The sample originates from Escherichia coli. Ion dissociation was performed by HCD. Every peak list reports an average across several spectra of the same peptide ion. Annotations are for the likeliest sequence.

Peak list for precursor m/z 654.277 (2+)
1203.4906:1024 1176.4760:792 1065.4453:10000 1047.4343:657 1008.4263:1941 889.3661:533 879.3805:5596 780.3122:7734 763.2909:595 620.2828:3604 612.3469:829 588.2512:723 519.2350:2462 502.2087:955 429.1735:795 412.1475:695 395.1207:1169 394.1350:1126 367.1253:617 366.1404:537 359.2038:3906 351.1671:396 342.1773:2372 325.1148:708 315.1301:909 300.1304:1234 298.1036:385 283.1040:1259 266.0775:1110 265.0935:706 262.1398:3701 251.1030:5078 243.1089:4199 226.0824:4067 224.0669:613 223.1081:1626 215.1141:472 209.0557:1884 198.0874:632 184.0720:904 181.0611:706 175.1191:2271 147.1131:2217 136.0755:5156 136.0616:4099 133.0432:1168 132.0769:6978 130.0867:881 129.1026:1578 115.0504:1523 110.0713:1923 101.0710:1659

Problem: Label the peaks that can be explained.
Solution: 175.1191 = y1; 359.2038 = y3; 519.2350 = y4; 620.2828 = y5; 780.3122 = y6; 879.3805 = y7; 1008.4263 = y8; 1065.4453 = y9; 243.1089 = b2; 300.1304 = b3; 429.1735 = b4; 342.1773 = y3-NH3; 502.2087 = y4-NH3; 763.2909 = y6-NH3; 1047.4343 = y9-H2O; 1176.4760 = y10-NH3; 588.2512 = y10-H2O^2+; 226.0824 = b2-NH3; 283.1040 = b3-NH3; 412.1475 = b4-NH3; 215.1141 = a2; 315.1301 = int QGE; 101.0710 = imm. Q; 133.0432 = imm. C(cam)

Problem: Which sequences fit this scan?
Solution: NQGEVC(cam)TC(cam)PSR, 0.99